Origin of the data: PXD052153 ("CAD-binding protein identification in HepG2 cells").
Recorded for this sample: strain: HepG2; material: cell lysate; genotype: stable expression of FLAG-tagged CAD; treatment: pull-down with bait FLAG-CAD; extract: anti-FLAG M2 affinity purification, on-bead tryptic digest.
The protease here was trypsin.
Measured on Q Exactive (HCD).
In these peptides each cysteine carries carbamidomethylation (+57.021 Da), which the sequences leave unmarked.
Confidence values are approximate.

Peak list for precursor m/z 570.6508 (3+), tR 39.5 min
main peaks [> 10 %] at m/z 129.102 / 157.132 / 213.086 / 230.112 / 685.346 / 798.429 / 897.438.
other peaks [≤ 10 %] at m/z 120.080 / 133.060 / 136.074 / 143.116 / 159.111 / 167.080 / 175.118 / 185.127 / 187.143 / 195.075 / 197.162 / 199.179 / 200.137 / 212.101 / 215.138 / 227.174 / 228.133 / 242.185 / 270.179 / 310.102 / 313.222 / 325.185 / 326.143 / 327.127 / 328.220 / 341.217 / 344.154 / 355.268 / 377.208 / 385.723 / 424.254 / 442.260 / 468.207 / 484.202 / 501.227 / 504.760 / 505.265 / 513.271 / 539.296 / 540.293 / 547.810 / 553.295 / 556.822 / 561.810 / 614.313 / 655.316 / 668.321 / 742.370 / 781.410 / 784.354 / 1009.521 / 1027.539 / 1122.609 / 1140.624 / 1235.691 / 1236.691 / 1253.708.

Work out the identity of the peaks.
133.060,y1
157.132,a2
185.127,b2
187.143,int TL-CO
199.179,int LL-CO
200.137,int NI-CO
212.101,y2-H2O
213.086,y2-NH3
215.138,int TL
227.174,int LL
228.133,int NI
230.112,y2
242.185,int LK
313.222,b3
325.185,int INP
326.143,y3-H2O
327.127,y3-NH3
328.220,int TLL
341.217,int LIN
344.154,y3
424.254,b4-H2O
442.260,b4
501.227,int KEEN
505.265,b9-H2O²⁺
553.295,b5-H2O
561.810,b10-H2O²⁺
668.321,b6-NH3
685.346,b6
781.410,b7-NH3
798.429,b7
1009.521,b9-H2O
1027.539,b9
1122.609,b10-H2O
1140.624,b10
1235.691,b11-H2O
1236.691,b11-NH3
1253.708,b11

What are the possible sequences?
#1 ALKEENIQTLLINPN [very strong, 99%]